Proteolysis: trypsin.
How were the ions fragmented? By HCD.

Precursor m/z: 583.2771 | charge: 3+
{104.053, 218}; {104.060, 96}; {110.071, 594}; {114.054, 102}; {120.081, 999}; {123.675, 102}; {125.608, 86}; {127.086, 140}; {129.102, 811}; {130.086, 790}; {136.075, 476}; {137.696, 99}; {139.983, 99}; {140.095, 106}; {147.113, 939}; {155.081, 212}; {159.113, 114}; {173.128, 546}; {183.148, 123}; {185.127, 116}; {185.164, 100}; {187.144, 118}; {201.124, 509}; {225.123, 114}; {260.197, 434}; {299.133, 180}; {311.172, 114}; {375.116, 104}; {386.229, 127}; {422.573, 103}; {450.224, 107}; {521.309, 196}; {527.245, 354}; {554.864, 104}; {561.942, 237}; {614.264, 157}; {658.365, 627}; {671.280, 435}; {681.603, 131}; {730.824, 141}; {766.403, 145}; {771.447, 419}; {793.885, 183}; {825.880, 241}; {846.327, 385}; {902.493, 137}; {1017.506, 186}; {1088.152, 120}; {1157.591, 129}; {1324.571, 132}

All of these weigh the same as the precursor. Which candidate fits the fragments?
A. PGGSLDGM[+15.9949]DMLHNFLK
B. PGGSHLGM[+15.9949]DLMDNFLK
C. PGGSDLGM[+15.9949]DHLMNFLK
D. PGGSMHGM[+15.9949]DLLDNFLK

PGGSLDGM[+15.9949]DMLHNFLK, candidate A. Matched b and y ions: 15 for A, 8 for B, 12 for C and 8 for D.

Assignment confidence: very high
Peak assignments:
| m/z | ion |
|---|---|
| 147.113 | y1 |
| 260.197 | y2 |
| 521.309 | y4 |
| 658.365 | y5 |
| 771.447 | y6 |
| 386.229 | y6++ |
| 902.493 | y7 |
| 1017.506 | y8 |
| 825.880 | y15++ |
| 155.081 | b2 |
| 299.133 | b4 |
| 527.245 | b6 |
| 846.327 | b9 |
| 614.264 | b12++ |
| 671.280 | b13++ |
| 129.102 | y1-H2O |
| 130.086 | y1-NH3 |
| 793.885 | y15-CH4SO++ |
| 127.086 | a2 |
| 561.942 | prec-CH4SO+++ |
| 173.128 | internal SL-CO |
| 201.124 | internal SL |
| 104.053 | imm. M |
| 110.071 | imm. H |
| 120.081 | imm. F |